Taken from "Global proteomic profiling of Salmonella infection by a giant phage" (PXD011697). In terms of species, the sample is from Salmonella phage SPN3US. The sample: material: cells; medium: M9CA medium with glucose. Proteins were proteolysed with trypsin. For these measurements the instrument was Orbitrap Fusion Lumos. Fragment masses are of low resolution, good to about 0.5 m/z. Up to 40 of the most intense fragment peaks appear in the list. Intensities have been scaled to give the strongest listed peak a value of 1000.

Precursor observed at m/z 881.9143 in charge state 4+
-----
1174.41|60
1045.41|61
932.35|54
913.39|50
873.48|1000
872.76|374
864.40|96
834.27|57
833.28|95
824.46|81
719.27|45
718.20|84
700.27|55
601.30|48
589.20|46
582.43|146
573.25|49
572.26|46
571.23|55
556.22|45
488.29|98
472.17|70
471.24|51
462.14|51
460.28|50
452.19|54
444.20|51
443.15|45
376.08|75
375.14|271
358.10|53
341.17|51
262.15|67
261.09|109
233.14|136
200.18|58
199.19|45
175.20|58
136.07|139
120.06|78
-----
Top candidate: LFNLLENNQSQSN[Deamidated]GGYPPYNVELVDENHYR - 50%; else LFNLLENN[Deamidated]QSQSNGGYPPYNVELVDENHYR - 10%; else LFNLLEN[Deamidated]NQSQSNGGYPPYNVELVDENHYR - 10%; else LFNLLENNQSQ[Deamidated]SNGGYPPYNVELVDENHYR - 5%
Observed mass: 3523.628 Da
Peaks accounted for for the leading candidate:
-----
1174.41|60 (y9)
1045.41|61 (y8)
932.35|54 (y7)
913.39|50 (n/a)
873.48|1000 (n/a)
872.76|374 (y14++)
864.40|96 (n/a)
834.27|57 (y6 isotope)
833.28|95 (y6)
824.46|81 (y13++)
719.27|45 (y5 isotope)
718.20|84 (y5)
700.27|55 (y5-H2O)
601.30|48 (b5)
589.20|46 (y4)
582.43|146 (n/a)
573.25|49 (n/a)
572.26|46 (n/a)
571.23|55 (y4-H2O)
556.22|45 (n/a)
488.29|98 (b4)
472.17|70 (n/a)
471.24|51 (b4-NH3)
462.14|51 (n/a)
460.28|50 (a4)
452.19|54 (n/a)
444.20|51 (n/a)
443.15|45 (n/a)
376.08|75 (b3 isotope)
375.14|271 (b3)
358.10|53 (b3-NH3)
341.17|51 (n/a)
262.15|67 (n/a)
261.09|109 (b2)
233.14|136 (a2)
200.18|58 (n/a)
199.19|45 (n/a)
175.20|58 (y1)
136.07|139 (Y immonium)
120.06|78 (F immonium)
-----